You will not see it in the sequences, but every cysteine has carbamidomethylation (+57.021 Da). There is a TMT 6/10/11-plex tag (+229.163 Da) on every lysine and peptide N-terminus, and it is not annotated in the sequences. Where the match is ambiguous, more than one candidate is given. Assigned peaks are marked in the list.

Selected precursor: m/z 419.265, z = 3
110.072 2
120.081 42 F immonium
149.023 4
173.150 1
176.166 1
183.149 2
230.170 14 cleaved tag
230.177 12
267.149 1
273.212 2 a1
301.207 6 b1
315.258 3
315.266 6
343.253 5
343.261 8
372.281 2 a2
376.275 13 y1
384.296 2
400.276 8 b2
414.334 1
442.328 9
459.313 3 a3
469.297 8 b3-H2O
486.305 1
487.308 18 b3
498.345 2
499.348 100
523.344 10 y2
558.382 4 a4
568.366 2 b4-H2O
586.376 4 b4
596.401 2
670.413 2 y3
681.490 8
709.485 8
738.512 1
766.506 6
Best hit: AVSVFFK 99%
Share of listed intensity explained: 42%
Bonds covered: 6 of 6
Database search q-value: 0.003
Protein match: Monocarboxylate transporter 4 (SLC16A3, O15427)
Stretches of unproven order: none

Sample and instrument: Material from Homo sapiens was analysed. The sample: run type: fraction series; material: cells; fraction: 8. The digesting enzyme was trypsin. Run on Q Exactive HF, fragmented with HCD.